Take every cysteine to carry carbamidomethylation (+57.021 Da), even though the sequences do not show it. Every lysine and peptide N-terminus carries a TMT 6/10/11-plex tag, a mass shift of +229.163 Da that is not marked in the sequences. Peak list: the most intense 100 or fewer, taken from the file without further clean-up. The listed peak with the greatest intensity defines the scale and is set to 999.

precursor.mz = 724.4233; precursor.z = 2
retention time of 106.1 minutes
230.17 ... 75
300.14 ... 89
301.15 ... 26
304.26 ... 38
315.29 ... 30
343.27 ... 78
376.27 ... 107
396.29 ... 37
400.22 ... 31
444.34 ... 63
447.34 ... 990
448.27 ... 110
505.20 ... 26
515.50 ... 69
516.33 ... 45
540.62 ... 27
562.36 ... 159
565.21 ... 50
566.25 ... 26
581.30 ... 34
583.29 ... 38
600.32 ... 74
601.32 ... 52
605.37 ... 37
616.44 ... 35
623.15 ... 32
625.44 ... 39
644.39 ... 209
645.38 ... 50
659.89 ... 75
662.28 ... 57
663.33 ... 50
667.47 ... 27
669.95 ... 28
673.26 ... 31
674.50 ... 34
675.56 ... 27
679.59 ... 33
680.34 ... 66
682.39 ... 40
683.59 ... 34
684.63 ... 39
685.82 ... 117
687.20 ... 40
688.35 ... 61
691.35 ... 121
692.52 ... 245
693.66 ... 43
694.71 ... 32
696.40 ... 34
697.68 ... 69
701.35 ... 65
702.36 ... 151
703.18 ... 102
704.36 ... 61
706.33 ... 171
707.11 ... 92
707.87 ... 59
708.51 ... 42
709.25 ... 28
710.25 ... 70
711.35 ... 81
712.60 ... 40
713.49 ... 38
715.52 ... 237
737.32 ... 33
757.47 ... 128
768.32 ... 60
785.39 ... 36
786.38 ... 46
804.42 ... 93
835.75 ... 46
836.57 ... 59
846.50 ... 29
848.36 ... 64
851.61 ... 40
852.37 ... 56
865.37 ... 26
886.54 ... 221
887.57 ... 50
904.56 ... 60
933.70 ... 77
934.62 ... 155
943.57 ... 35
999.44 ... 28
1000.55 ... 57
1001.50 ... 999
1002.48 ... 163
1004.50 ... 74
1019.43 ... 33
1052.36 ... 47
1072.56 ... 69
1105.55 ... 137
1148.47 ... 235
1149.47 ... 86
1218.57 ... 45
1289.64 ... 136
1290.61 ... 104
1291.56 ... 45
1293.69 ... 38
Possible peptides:
- LTAEIEN[+0.9840]AK (99%)
Modified residues: deamidation on N7
Elemental formula: C58[13C]8H112N12[15N]2O21
Theoretical neutral mass: 1446.8336 Da
Error: -1.0 ppm
Intensity explained: 47%
Ions assigned:
- 315.29: a1
- 343.27: b1
- 376.27: y1
- 444.34: b2
- 447.34: y2
- 448.27: y2 isotope
- 562.36: y3
- 644.39: b4
- 645.38: b4 isotope
- 691.35: y4
- 715.52: prec-H2O^2
- 757.47: b5
- 786.38: y5-H2O
- 804.42: y5
- 886.54: b6
- 887.57: b6 isotope
- 1001.50: b7
- 1002.48: b7 isotope
- 1004.50: y7
- 1072.56: b8
- 1105.55: y8

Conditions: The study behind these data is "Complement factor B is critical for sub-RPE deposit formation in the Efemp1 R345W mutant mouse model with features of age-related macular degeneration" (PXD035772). The sample was prepared from Mus musculus. The digest was prepared with trypsin. Measured on Orbitrap Fusion Lumos (CID). Fragment tolerance: 0.5 m/z.